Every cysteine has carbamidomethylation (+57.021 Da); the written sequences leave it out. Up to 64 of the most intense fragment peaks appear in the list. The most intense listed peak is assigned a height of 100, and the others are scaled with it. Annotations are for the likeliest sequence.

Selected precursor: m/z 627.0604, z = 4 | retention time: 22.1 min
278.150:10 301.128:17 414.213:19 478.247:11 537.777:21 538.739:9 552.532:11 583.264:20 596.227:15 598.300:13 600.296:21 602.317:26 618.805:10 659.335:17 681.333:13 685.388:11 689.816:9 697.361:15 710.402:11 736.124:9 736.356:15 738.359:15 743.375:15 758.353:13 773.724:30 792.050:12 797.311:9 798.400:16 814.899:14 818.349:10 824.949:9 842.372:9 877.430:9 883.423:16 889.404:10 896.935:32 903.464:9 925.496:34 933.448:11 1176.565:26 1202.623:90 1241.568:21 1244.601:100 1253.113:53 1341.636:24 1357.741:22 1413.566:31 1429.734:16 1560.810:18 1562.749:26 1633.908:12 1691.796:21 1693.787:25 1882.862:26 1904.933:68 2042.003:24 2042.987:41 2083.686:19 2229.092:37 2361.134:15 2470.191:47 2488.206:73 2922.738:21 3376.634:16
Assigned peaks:
ion	m/z
y(2)+	278.150
y(8)+	933.448
y(10)+	1202.623
y(11)++	659.335
y(14)+	1562.749
y(15)+	1691.796
y(16)++	896.935
y(18)+	2042.987
y(20)+++	773.724
b(4)+	600.296
b(19)+++	743.375
parent++	1253.113
internal IYH	414.213
Putative peptide: WIYHLTEGSTDLRTEGRPDMK
Confidence in the match: secure, 99%
Competing matches: none found
Chemical formula: C109H169N31O35S | Theoretical neutral mass: 2504.2118 Da | Mass error: +0.3 ppm | Backbone bonds with an ion: 10 of 20 | Neutral mass: 2504.212 Da | Stretches of unproven order: I2-Y3, G8-T10, L12-R13, T14-D19, M20-K21

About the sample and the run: Sample: Homo sapiens. Protein digestion was performed with trypsin. Spectra were acquired on maXis.